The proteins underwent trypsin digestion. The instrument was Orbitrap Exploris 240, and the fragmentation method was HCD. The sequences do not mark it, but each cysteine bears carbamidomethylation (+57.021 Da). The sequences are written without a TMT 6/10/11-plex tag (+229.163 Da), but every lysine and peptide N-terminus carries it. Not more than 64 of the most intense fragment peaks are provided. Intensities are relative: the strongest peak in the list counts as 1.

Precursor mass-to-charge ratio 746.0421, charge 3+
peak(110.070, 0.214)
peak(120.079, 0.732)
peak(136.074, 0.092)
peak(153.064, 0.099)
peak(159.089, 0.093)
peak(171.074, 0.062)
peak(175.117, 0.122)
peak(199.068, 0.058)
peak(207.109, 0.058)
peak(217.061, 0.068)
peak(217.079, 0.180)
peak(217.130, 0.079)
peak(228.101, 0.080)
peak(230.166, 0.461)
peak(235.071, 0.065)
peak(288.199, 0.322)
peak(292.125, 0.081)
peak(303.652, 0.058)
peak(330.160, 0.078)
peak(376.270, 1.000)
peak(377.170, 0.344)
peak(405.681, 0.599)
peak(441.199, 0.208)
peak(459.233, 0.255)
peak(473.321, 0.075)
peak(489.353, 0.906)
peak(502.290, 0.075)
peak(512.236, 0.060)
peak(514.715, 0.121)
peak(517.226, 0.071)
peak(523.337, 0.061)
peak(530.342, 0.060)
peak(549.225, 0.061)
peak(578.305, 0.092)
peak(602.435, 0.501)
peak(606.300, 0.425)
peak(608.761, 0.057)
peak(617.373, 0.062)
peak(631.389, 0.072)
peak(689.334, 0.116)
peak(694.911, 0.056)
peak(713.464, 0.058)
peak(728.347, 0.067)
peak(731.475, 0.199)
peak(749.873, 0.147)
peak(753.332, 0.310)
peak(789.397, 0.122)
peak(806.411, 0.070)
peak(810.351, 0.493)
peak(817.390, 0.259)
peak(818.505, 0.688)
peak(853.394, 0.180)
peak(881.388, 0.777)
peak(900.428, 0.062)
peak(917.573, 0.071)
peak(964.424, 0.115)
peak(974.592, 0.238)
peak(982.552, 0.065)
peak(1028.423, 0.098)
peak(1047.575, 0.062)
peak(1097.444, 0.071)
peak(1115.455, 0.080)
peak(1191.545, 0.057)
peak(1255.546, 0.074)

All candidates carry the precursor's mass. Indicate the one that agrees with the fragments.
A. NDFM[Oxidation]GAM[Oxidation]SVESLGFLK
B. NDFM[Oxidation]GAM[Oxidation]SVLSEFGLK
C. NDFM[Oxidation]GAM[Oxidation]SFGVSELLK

Best fit: C
How many b and y ions match? 9 for A, 9 for B and 14 for C.

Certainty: near certain, 99%
Ions assigned: 120.079 = immonium F | 199.068 = SE-H2O internal | 217.061 = M[Oxidation]S-H2O internal | 217.079 = SE internal | 230.166 = whole tag | 235.071 = M[Oxidation]S internal | 292.125 = SFG internal | 330.160 = SEL internal | 376.270 = y1 | 459.233 = b2 | 489.353 = y2 | 578.305 = a3 | 602.435 = y3 | 606.300 = b3 | 689.334 = b4-CH4SO | 713.464 = y4-H2O | 731.475 = y4 | 753.332 = b4 | 810.351 = b5 | 817.390 = b6-CH4SO | 818.505 = y5 | 853.394 = a6 | 881.388 = b6 | 917.573 = y6 | 964.424 = b7-CH4SO | 974.592 = y7 | 1028.423 = b7 | 1097.444 = b8-H2O | 1115.455 = b8 | 1255.546 = b10-CH4SO